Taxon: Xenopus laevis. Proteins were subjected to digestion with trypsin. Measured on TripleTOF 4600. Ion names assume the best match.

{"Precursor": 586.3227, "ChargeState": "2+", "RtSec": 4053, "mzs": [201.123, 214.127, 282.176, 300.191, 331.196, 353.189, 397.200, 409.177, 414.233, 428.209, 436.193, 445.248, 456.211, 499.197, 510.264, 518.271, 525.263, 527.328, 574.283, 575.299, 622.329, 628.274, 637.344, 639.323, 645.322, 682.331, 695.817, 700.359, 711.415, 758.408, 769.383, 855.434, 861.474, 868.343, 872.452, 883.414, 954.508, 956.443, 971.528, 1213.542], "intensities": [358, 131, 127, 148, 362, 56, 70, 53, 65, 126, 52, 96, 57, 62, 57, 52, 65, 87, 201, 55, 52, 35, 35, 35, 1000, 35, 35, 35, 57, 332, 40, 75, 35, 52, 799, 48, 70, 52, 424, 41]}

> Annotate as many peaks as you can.
| m/z | ion |
|---|---|
| 331.196 | y3 |
| 445.248 | y4 |
| 574.283 | y5 |
| 645.322 | y6 |
| 758.408 | y7 |
| 872.452 | y8 |
| 971.528 | y9 |
| 201.123 | b2 |
| 300.191 | b3 |
| 414.233 | b4 |
| 527.328 | b5 |
| 428.209 | y4-NH3 |
| 855.434 | y8-NH3 |
| 954.508 | y9-NH3 |
| 282.176 | b3-H2O |

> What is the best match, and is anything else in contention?
- SLVNIAENPSK | 0.99

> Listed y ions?
y3, y4, y5, y6, y7, y8 and y9.

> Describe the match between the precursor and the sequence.
The computed m/z is 586.3195; the error is therefore +5.5 ppm.